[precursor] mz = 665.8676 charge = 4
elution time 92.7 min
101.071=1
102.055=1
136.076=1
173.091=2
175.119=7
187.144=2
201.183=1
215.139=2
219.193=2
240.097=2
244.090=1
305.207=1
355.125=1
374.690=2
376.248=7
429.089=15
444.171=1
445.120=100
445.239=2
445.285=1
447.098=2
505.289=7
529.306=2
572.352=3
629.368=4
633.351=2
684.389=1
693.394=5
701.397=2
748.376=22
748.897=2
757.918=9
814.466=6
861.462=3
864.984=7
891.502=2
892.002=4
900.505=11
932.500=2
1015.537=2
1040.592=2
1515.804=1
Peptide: [iTRAQ8plex]-AEQDIATLEQSISRLEGQVLR
Estimated confidence: 99%
Error: -1.3 ppm
Share of listed intensity explained: 44%
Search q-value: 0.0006
Peak assignments: 175.119 -> y1; 572.352 -> y5; 701.397 -> y6; 529.306 -> y9(2+); 629.368 -> y11(2+); 693.394 -> y12(2+); 757.918 -> y13(2+); 864.984 -> y15(2+); 900.505 -> y16(2+); 376.248 -> b1; 505.289 -> b2; 633.351 -> b3; 748.376 -> b4; 861.462 -> b5; 932.500 -> b6; 1040.592 -> y9-NH3; 891.502 -> y16-H2O(2+); 1015.537 -> b7-H2O; 173.091 -> int(AT); 187.144 -> int(TL-CO); 215.139 -> int(TL); 244.090 -> int(QD); 101.071 -> imm. Q; 102.055 -> imm. E; 892.002 -> y16-H2O(2+) 13C

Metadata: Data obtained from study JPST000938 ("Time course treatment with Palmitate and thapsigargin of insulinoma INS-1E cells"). Biological source: Rattus rattus. Experimental condition: material: INS-1E insulinoma cells; strain: INS-1E. Enzymatic digestion was performed using trypsin. The mass spectrometer used was LTQ Orbitrap Velos, with HCD as the fragmentation method.